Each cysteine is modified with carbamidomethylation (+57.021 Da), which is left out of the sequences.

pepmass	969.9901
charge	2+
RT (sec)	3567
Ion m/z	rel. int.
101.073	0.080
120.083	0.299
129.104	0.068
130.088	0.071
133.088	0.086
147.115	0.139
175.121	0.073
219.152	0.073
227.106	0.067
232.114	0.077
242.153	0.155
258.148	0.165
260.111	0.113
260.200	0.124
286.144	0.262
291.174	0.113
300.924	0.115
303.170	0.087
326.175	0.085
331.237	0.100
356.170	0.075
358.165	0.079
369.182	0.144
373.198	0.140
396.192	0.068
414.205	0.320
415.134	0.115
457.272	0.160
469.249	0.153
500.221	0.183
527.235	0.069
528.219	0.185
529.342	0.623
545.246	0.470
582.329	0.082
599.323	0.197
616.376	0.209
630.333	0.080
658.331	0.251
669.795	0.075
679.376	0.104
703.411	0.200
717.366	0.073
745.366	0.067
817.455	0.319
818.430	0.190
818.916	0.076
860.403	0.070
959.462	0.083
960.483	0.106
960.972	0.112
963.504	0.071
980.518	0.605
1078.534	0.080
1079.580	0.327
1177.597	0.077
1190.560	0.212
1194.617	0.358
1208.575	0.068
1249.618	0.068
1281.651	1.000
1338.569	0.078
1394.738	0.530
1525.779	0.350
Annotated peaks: [(147.115, "y1"), (260.200, "y2"), (331.237, "y3"), (529.342, "y5"), (616.376, "y6"), (703.411, "y7"), (817.455, "y8"), (980.518, "y9"), (1079.580, "y10"), (1194.617, "y11"), (1281.651, "y12"), (1394.738, "y13"), (1525.779, "y14"), (286.144, "b3"), (414.205, "b4"), (545.246, "b5"), (658.331, "b6"), (745.366, "b7"), (959.462, "b9"), (129.104, "y1-H2O"), (130.088, "y1-NH3"), (1177.597, "y11-NH3"), (818.916, "y15-NH3(2+)"), (396.192, "b4-H2O"), (527.235, "b5-H2O"), (528.219, "b5-NH3"), (258.148, "a3"), (630.333, "a6"), (717.366, "a7"), (232.114, "int. QM-CO"), (242.153, "int. IQ"), (260.111, "int. QM"), (373.198, "int. IQM"), (101.073, "immonium Q")]
Peptide matches: {"N[Deamidated]GIQMLSDVYNSSPTALK": "high, 98%"}
Elemental formula: C83H135N21O30S
Monoisotopic mass: 1937.9404 Da
Explained intensity: 70%
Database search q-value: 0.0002
Taxon: Brochothrix thermosphacta
Measured neutral mass: 1937.966 Da
Residues the ladder does not order: N1-I3, P14-T15

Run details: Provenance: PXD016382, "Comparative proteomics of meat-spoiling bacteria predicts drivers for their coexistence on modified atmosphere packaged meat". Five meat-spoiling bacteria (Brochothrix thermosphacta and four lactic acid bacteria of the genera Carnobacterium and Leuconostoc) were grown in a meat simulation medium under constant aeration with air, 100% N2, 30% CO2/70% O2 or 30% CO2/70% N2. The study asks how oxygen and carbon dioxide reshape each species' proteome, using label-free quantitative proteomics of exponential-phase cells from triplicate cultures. Conditions of this sample: material: bacterial cells; medium: meat simulation medium; time: exponential growth phase. Digested with trypsin. Fragmentation was carried out by HCD, with Q Exactive HF-X as the instrument.